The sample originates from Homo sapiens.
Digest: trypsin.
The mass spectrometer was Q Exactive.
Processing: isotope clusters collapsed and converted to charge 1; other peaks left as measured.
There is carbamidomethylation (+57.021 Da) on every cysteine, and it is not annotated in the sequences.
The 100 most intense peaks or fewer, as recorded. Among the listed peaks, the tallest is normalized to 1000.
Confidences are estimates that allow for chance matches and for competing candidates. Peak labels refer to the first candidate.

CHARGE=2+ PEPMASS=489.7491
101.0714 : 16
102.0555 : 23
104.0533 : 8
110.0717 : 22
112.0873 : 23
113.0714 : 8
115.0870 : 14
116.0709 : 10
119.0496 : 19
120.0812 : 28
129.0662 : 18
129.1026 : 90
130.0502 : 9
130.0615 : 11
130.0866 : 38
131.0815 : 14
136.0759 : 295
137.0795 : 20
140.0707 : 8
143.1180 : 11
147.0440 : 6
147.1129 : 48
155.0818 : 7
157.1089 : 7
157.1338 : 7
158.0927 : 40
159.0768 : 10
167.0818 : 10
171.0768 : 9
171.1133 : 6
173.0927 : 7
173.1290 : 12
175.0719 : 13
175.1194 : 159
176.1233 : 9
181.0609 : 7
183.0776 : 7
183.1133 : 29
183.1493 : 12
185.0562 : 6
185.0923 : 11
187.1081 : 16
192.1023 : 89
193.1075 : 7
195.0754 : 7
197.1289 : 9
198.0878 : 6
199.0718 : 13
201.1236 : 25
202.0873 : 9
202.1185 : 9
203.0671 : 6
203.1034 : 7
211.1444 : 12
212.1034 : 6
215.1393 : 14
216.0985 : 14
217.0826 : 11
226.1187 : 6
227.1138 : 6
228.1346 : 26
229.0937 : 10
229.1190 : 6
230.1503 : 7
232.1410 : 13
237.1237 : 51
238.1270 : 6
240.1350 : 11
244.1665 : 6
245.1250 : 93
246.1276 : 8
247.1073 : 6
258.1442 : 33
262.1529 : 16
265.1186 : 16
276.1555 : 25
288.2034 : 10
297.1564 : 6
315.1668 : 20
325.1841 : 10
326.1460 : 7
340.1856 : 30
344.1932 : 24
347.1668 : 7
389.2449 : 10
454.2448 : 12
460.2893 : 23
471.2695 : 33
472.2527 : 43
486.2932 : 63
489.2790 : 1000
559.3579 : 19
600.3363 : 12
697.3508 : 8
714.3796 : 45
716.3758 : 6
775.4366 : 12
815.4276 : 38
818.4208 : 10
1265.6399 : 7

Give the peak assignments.
102.0555: imm(E) | 129.1026: y1-H2O | 130.0866: y1-NH3 | 136.0759: imm(Y) | 137.0795: imm(Y) M+1 | 147.1129: y1 | 237.1237: a2 | 238.1270: a2 M+1 | 247.1073: b2-H2O | 258.1442: y2-H2O | 265.1186: b2 | 276.1555: y2 | 326.1460: int(NNP) | 340.1856: int(PLE) | 486.2932: y4 | 600.3363: y5 | 697.3508: y6-NH3 | 714.3796: y6 | 815.4276: y7

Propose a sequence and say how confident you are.
YTNNPLEK
Probability: 0.99

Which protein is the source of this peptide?
Protein TASOR 2 (TASOR2, Q5VWN6), residues 761 to 768.

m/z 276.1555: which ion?
m/z 276.1555 = y2; the last 2 residues (EK), charge 1+.

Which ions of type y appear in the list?
y1, y2, y4, y5, y6 and y7.